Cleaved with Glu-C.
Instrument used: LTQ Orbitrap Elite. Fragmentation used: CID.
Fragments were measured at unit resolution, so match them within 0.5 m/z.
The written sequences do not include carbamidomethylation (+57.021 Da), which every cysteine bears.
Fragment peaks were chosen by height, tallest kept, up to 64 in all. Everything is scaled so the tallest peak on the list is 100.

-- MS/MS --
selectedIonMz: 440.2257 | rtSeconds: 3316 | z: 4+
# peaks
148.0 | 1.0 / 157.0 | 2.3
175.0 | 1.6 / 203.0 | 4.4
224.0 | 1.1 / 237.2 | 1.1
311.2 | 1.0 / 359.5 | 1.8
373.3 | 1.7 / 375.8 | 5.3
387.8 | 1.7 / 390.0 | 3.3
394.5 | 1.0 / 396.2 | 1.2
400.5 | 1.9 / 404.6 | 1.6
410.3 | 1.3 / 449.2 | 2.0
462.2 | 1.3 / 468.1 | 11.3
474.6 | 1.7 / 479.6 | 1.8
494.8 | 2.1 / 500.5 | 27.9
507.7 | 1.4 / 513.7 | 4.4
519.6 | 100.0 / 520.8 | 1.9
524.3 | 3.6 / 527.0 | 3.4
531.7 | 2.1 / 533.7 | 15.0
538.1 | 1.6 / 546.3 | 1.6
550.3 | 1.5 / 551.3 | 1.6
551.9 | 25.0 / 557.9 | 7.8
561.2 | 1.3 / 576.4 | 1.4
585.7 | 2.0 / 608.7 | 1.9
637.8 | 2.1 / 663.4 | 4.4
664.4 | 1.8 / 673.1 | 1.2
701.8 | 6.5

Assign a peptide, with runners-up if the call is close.
SDGPGANLVKKDWKNE (99%)

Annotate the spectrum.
{"203.0": "b2", "449.2": "y11^3+", "468.1": "y12^3+", "500.5": "y13^3+", "519.6": "y14^3+", "551.9": "y15-H2O^3+", "557.9": "y15^3+"}

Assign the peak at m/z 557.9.
At m/z 557.9 the ion is y15^3+, which denotes the last 15 residues (DGPGANLVKKDWKNE), charge 3+.

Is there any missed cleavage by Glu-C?
Missed cleavages: none.

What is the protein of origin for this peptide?
ATP-dependent RNA helicase dbp2 (dbp2, P24782), residues 62 to 77.

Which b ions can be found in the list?
b2.